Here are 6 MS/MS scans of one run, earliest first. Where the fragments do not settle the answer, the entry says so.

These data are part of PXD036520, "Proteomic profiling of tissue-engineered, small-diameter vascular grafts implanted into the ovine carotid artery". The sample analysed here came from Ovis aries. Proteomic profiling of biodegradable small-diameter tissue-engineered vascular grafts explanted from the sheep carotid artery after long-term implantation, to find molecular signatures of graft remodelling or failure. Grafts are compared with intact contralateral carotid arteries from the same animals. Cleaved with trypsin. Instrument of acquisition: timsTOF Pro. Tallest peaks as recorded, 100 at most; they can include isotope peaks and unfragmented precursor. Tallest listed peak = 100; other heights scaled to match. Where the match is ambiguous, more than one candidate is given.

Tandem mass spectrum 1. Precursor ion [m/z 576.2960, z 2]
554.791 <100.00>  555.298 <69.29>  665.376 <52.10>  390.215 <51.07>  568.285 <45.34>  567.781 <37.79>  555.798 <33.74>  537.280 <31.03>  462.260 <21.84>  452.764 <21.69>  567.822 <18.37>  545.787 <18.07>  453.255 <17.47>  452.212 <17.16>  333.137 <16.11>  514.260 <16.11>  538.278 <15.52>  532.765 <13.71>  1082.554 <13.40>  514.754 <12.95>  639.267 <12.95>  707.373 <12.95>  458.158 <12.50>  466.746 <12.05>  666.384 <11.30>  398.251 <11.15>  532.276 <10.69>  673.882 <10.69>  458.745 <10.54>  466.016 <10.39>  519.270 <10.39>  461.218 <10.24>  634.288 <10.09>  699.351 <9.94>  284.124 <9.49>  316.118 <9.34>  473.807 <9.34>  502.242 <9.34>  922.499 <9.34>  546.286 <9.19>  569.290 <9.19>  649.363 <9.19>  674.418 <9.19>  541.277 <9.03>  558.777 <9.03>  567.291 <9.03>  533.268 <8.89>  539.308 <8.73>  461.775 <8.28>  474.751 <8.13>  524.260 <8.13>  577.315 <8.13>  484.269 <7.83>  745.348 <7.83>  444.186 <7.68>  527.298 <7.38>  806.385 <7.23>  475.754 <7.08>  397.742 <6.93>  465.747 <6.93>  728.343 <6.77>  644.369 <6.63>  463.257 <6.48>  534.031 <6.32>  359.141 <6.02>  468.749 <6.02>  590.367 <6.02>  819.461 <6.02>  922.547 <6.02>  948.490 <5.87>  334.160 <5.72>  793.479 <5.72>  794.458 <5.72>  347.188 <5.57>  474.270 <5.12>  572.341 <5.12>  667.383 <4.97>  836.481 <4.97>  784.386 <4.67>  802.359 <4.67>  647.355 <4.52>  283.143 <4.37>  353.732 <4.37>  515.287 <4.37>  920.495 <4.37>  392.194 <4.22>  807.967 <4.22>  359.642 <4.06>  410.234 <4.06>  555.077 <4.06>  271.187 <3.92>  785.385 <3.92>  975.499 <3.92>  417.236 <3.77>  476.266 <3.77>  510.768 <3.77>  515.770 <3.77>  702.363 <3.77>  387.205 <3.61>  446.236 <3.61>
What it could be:
- ADEK[Carbamyl]KFWGK, 70%
- [Carbamyl]-ADEKKFWGK, 15%
The site of the modification is ambiguous.
Peaks accounted for, taking the likeliest candidate: 665.376 is y5 | 390.215 is y3 | 568.285 is p-17(2+) isotope | 567.781 is p-17(2+) | 537.280 is y4 | 538.278 is y4 isotope | 666.384 is y5 isotope | 532.276 is y8-17(2+) | 519.270 is y4-18 | 316.118 is b3 | 567.291 is p-18(2+) | 474.751 is y7-17(2+) | 745.348 is b6-17 | 819.461 is y6-17 | 948.490 is y7-17 | 667.383 is y5 2nd isotope | 836.481 is y6 | 410.234 is y6-17(2+)

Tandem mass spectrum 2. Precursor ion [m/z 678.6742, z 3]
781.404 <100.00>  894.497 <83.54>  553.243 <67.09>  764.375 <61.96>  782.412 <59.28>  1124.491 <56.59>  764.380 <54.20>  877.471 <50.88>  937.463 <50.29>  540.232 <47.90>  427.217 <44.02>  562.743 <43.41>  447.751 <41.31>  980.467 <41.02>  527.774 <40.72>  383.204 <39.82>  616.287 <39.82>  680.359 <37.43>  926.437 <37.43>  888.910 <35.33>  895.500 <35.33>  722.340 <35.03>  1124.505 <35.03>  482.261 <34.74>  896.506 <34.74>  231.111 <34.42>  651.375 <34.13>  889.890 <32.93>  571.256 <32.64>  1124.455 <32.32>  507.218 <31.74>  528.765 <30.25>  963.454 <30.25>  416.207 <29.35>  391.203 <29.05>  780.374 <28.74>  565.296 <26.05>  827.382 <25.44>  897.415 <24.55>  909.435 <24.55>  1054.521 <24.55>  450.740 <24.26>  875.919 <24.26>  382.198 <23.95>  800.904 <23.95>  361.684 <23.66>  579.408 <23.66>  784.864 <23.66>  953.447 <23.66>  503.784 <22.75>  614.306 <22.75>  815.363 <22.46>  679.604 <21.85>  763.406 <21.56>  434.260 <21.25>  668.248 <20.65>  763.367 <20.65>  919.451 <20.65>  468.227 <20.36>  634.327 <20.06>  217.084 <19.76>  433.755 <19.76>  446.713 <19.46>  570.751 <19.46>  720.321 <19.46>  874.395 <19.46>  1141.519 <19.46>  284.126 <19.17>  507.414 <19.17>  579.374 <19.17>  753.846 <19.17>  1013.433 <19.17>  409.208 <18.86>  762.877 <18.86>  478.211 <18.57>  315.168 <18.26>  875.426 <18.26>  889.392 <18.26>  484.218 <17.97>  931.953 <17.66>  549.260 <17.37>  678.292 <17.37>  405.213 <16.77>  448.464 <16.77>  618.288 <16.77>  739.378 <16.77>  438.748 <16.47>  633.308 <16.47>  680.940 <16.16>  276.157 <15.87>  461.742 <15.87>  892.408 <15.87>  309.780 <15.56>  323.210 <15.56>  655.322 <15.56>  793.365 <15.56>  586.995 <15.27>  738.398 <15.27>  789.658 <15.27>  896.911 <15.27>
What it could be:
- LKPEPDTLC[Carbamidomethyl]AEFKADEK[Carbamyl], 75%
- LKPEPDTLC[Carbamidomethyl]AEFK[Carbamyl]ADEK, 10%
The site of the modification is ambiguous.
Peaks accounted for, taking the likeliest candidate: 781.404 is b7 | 894.497 is b8 | 782.412 is b7 isotope | 764.380 is b7-17 | 877.471 is b8-17 | 540.232 is int(PEPDT) | 427.217 is int(PDTL) | 447.751 is b8(2+) | 980.467 is y8 | 527.774 is b9(2+) | 616.287 is y5-17 | 680.359 is b6 | 895.500 is b8 isotope | 896.506 is b8 2nd isotope | 963.454 is y8-17 | 391.203 is b7(2+) | 780.374 is y6 | 897.415 is y15(2+) isotope | 909.435 is y7 | 1054.521 is b9 | 382.198 is b7-18(2+) | 800.904 is b14(2+) | 763.406 is b7-18 | 763.367 is y6-17 | 446.713 is y7-17(2+) | 570.751 is y9(2+) | 315.168 is int(KAD) | 405.213 is int(EFK) | 618.288 is y10-18(2+) | 438.748 is b8-18(2+) | 633.308 is y5 | 892.408 is y7-17 | 896.911 is y15(2+)

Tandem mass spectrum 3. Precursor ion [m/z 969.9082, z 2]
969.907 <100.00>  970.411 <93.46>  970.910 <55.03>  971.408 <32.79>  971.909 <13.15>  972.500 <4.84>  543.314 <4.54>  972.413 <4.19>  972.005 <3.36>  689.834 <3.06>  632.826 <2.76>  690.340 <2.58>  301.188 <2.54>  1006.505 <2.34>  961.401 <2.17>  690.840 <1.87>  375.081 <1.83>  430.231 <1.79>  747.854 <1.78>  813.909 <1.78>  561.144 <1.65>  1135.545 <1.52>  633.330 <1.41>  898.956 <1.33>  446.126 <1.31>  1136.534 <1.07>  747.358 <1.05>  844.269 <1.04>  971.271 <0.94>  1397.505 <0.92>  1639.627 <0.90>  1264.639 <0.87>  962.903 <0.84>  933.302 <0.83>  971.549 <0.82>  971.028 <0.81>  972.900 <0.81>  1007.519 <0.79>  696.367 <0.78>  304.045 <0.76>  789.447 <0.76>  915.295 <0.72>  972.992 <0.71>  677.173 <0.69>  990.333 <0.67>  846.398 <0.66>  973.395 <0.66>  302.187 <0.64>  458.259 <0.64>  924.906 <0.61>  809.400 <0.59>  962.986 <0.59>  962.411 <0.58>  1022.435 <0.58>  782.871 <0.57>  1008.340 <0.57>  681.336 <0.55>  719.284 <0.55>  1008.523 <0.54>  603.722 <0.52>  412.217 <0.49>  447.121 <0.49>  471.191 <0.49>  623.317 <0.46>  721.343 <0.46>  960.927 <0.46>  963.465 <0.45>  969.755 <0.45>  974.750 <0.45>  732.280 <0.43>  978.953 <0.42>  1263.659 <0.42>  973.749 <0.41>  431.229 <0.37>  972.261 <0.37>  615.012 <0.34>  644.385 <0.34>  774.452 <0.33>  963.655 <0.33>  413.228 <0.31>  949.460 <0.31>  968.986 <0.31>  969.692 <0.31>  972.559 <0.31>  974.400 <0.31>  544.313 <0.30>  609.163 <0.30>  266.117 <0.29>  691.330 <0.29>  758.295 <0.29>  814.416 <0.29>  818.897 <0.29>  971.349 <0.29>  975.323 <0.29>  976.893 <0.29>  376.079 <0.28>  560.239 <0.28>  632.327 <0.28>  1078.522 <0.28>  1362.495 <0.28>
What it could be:
- C[Pyro-carbamidomethyl]C[Carbamidomethyl]AADDKEGC[Carbamidomethyl]FVLEGPK, 90%
Intensity explained: 74%
Cleavages seen: 12 of 16
Peaks accounted for: 969.907 is p(2+) | 970.411 is p(2+) isotope | 970.910 is p(2+) 2nd isotope | 543.314 is y5 | 689.834 is y12(2+) | 690.340 is y12(2+) isotope | 301.188 is y3 | 1006.505 is y9 | 961.401 is p-17(2+) | 690.840 is y12(2+) 2nd isotope | 375.081 is b3 | 430.231 is y4 | 747.854 is y13(2+) isotope | 561.144 is b5 | 1135.545 is y10 | 747.358 is y13(2+) | 933.302 is b8 | 304.045 is b2 | 789.447 is y7 | 915.295 is b8-18 | 990.333 is b9 | 782.871 is y14(2+) | 681.336 is y12-17(2+) | 412.217 is y4-18 | 623.317 is y11-18(2+) | 1263.659 is y11 | 544.313 is y5 isotope | 632.327 is y11(2+)

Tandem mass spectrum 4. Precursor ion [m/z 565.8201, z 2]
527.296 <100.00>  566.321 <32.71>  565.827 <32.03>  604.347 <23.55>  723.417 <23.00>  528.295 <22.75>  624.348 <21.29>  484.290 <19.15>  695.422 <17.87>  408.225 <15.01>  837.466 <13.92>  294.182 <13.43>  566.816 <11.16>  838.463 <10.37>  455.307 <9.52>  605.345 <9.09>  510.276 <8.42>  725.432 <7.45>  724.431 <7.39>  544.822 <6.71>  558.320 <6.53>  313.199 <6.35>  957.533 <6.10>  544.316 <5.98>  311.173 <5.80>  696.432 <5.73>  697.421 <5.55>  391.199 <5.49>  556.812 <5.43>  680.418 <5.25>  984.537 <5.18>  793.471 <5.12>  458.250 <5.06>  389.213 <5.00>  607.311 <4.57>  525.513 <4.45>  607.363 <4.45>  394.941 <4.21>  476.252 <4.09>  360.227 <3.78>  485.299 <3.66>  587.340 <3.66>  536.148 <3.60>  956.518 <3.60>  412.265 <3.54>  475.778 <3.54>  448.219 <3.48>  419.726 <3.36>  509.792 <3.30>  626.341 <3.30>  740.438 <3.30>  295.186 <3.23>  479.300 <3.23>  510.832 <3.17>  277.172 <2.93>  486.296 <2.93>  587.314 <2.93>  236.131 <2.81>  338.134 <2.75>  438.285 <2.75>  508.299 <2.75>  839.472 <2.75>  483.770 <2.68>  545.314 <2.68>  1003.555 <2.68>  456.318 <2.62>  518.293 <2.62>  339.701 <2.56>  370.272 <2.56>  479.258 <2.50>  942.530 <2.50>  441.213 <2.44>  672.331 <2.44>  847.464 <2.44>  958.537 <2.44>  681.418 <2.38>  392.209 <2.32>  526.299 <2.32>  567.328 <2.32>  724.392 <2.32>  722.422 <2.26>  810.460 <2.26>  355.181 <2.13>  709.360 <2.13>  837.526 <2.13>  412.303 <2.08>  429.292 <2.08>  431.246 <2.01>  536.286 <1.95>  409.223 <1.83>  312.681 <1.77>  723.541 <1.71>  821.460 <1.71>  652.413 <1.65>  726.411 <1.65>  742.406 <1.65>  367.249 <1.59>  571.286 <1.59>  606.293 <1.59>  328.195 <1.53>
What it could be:
- [Carbamyl]-LRVDPVNFK, 80%
- anything else, 20%
Peaks accounted for: 527.296 is b4 | 604.347 is y5 | 723.417 is b6 | 528.295 is b4 isotope | 624.348 is b5 | 695.422 is a6 | 408.225 is y3 | 837.466 is b7 | 294.182 is y2 | 838.463 is b7 isotope | 605.345 is y5 isotope | 510.276 is b4-17 | 313.199 is b2 | 311.173 is int(PVN) | 696.432 is a6 isotope | 391.199 is y3-17 | 556.812 is p-18(2+) | 984.537 is b8 | 412.265 is b3 | 295.186 is y2 isotope | 587.314 is y5-17 | 839.472 is b7 2nd isotope | 483.770 is b8-18(2+) | 479.258 is y8-17(2+) | 312.681 is b5(2+)

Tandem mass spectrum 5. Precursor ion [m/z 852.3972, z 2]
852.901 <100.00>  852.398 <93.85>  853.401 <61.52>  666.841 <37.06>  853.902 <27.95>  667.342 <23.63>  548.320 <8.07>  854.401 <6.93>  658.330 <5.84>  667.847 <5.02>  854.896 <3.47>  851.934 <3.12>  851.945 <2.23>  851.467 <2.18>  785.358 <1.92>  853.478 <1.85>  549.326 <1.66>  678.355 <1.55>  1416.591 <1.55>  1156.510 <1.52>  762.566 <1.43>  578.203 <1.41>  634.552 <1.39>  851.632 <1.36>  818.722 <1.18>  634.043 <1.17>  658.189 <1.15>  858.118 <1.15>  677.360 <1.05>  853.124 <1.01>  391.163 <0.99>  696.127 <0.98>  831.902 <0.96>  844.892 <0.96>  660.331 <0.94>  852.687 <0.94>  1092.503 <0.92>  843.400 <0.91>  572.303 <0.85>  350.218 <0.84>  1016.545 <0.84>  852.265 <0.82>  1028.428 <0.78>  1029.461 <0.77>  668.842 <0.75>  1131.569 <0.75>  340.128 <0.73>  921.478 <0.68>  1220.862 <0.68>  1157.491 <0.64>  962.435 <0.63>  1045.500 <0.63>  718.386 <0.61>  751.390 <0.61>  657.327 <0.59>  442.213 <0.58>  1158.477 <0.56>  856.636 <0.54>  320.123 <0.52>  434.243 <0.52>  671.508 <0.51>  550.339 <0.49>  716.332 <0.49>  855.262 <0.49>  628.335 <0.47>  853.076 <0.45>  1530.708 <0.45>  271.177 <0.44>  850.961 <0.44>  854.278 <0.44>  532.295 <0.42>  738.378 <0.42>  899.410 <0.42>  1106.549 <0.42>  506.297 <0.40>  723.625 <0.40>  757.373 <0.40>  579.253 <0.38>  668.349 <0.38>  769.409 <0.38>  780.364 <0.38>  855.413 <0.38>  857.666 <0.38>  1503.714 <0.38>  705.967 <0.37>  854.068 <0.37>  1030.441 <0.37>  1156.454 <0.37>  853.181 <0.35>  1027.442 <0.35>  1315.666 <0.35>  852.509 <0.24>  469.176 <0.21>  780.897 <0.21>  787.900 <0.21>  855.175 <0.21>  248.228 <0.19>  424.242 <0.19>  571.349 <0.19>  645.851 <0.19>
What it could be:
- C[Pyro-carbamidomethyl]IDPIRC[Carbamidomethyl]EEPYLR, 40%
- anything else, 60%
Peaks accounted for: 852.901 is p(2+) isotope | 852.398 is p(2+) | 666.841 is y10(2+) | 667.342 is y10(2+) isotope | 548.320 is y4 | 658.330 is y10-17(2+) | 667.847 is y10(2+) 2nd isotope | 785.358 is int(PIRC[Carbamidomethyl]EE) | 549.326 is y4 isotope | 1416.591 is b11 | 677.360 is y5 | 660.331 is y5-17 | 843.400 is p-18(2+) | 434.243 is y3-17 | 271.177 is y2-17 | 668.349 is y10(2+) 3rd isotope | 1156.454 is b9 | 1027.442 is b8 | 1315.666 is y10-17 | 469.176 is b4 | 780.897 is y12(2+)

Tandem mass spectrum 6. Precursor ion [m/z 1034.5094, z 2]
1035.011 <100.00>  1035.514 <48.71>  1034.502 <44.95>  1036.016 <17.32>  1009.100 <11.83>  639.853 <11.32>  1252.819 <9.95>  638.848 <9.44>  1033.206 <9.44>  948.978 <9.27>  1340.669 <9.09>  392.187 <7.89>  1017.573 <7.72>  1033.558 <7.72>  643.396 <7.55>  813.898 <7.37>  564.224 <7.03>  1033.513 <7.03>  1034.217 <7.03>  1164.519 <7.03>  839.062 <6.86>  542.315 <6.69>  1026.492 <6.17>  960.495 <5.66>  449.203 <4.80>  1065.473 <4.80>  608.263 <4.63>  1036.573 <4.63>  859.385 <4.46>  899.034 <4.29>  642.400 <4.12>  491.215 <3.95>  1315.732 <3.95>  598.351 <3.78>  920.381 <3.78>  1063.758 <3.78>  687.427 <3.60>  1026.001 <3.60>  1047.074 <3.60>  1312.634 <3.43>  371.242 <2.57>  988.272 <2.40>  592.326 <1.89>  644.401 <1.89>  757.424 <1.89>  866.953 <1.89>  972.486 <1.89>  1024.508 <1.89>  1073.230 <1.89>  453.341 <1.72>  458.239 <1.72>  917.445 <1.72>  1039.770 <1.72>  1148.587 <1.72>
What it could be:
- [Carbamyl]-EYLDIDQMIFDRELPK, 90%
Intensity explained: 56%
Cleavages seen: 8 of 15
Peaks accounted for: 1035.011 is p(2+) isotope | 1035.514 is p(2+) 2nd isotope | 1034.502 is p(2+) | 1036.016 is p(2+) 3rd isotope | 638.848 is y10(2+) | 1017.573 is y8 | 564.224 is b4 | 1164.519 is b9 | 449.203 is b3 | 642.400 is y5 | 1026.001 is p-17(2+) | 757.424 is y6 | 866.953 is y14(2+)